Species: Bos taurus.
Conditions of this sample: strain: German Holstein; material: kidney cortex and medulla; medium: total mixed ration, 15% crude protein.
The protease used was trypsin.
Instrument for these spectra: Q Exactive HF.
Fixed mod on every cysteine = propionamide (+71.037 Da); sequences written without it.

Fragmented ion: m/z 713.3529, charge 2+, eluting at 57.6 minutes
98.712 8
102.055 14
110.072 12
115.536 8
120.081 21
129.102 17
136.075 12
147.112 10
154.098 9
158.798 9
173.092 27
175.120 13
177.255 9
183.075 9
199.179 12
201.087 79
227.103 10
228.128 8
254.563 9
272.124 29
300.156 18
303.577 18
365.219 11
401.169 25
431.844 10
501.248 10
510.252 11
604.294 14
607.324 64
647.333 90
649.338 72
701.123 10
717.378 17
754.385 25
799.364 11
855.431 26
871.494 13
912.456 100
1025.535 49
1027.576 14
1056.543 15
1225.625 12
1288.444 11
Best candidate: AEAELGTFPSTFR
Match confidence: almost certain, 99%
Mods: none
Mass error: -1.6 ppm
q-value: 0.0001
Measured neutral mass: 1424.691 Da
Residues whose order the peaks leave open: A1-E2, P9-F12
Fragment ions: 102.055 (imm E); 120.081 (imm F); 173.092 (a2); 175.120 (y1); 183.075 (b2-H2O); 201.087 (b2); 272.124 (b3); 300.156 (ELG internal); 401.169 (b4); 607.324 (y5); 754.385 (y6); 855.431 (y7); 912.456 (y8); 1025.535 (y9); 1225.625 (y11)